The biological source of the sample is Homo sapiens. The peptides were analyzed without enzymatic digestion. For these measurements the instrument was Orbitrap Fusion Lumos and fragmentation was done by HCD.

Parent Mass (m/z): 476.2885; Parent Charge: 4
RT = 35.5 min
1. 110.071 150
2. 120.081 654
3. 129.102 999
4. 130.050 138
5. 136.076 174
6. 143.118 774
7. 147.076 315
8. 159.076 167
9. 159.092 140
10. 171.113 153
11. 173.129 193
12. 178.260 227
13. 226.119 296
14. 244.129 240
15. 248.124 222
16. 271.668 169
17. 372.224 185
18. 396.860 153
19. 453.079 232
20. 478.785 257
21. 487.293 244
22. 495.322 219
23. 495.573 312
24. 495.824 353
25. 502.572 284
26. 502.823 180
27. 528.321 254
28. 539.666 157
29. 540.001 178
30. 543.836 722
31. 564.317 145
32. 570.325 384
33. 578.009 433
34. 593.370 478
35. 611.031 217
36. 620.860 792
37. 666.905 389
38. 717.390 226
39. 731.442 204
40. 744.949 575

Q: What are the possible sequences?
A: AVDKGVFVLNKKNKLTQ
How sure: 0.90
Alternatives: nothing close

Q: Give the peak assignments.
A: 143.118: a2 | 543.836: y9^2+ | 120.081: immonium F | 744.949: y13^2+ | 593.370: y10^2+ | 578.009: y15^3+ | 666.905: y11^2+ | 570.325: b6 | 147.076: y1 | 478.785: y8-NH3^2+ | 487.293: y8^2+ | 244.129: internal DK | 717.390: b7 | 248.124: y2 | 611.031: y16^3+ | 731.442: y6 | 540.001: y14^3+ iso1 | 539.666: y14^3+ | 171.113: b2 | 130.050: y1-NH3

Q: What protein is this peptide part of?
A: Complement C3 (C3, P01024), residues 597 to 613; number of other genes with the same peptide: 1.

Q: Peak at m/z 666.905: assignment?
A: The signal at m/z 666.905 corresponds to y11^2+, namely the last 11 residues (FVLNKKNKLTQ), charge 2+.

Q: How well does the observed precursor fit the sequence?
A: Compared with the calculated m/z (476.2847), the error amounts to +7.9 ppm.